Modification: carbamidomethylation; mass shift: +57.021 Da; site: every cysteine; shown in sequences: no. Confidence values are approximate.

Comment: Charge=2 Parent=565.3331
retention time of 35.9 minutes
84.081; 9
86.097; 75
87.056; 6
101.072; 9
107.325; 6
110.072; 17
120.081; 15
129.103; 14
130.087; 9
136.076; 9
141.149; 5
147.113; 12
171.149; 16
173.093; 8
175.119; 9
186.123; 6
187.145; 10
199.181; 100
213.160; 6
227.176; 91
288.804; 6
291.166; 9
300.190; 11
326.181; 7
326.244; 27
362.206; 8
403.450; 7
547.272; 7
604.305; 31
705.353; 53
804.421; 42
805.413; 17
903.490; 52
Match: IIVVTGANASGK - firm, 99%
Matched intensity: 79% | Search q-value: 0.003 | Observed mass: 1128.652 Da
Assignments:
147.113,y(1)
291.166,y(3)
362.206,y(4)
604.305,y(7)
705.353,y(8)
804.421,y(9)
903.490,y(10)
227.176,b(2)
326.244,b(3)
129.103,y(1)-H2O
130.087,y(1)-NH3
186.123,y(2)-H2O
199.181,a(2)
213.160,int IV
300.190,int VVT
84.081,imm(K-NH3)
86.097,imm(L/I)
87.056,imm(N)

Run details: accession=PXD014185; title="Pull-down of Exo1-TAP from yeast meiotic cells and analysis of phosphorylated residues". Material from Saccharomyces cerevisiae was analysed. Recorded for this sample: strain: VBD2070; material: meiotic cells; genotype: ndt80 deletion, Exo1-TAP, inducible CDC5; treatment: CDC5 induction; time: 8 h 15 min in meiosis (1 h 15 min after CDC5 induction); medium: sporulation medium; extract: Exo1-TAP pull-down, excised gel band. Cleavage enzyme: trypsin. Fragmentation: HCD; instrument: Q Exactive HF-X.